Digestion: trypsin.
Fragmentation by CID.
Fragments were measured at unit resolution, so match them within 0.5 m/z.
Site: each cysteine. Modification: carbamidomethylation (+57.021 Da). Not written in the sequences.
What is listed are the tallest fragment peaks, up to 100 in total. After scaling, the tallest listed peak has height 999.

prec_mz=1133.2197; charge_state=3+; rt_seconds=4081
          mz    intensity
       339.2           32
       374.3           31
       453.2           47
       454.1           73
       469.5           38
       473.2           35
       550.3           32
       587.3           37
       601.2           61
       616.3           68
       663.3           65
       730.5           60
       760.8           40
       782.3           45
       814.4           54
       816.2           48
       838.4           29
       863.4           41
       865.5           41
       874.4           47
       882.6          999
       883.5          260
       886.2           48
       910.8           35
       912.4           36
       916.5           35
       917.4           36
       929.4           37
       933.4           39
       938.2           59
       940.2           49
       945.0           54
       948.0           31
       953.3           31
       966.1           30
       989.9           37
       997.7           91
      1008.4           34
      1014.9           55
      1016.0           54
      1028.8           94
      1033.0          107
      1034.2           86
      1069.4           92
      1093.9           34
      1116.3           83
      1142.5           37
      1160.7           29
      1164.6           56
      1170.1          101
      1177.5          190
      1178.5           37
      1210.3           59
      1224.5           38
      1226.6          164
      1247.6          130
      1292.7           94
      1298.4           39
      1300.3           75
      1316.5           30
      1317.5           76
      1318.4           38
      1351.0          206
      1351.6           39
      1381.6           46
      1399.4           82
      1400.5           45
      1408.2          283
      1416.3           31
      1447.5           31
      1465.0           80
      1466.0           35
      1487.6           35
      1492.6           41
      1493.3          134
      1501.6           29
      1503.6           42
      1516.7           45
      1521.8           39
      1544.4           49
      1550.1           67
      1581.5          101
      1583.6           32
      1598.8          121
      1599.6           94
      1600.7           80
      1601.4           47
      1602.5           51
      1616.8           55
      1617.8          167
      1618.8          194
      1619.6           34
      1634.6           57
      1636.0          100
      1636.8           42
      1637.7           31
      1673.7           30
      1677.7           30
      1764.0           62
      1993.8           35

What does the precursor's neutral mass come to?
First m/z − 1.00728, then × 3: 3396.637 Da.

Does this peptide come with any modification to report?
Yes, this peptide has oxidation on M9, a heavy SILAC label on K28 and a heavy SILAC label on K30.

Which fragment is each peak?
374.3: y3+ | 730.5: y6+ | 916.5: y7+ | 1177.5: y9+ | 1292.7: y10+ | 1764.0: y14+ | 882.6: y14++ | 1033.0: y17++ | 1170.1: y20++ | 1226.6: y21++ | 1300.3: y22++ | 1351.0: y23++ | 1521.8: b15+ | 940.2: b18++ | 453.2: b5-H2O+ | 454.1: b5-NH3+ | 782.3: b8-NH3+ | 929.4: b9-NH3+ | 1316.5: b13-NH3+ | 1616.8: b16-H2O+ | 1399.4: b25++ or y24-NH3++ | 1178.5: y9+ 13C

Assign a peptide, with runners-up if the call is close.
EAVNGLNTM[+15.9949]NSDASTLPFNIDNFWENLK[+6.0201]SK[+6.0201] - 0.99

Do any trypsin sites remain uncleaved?
Missed sites: 0.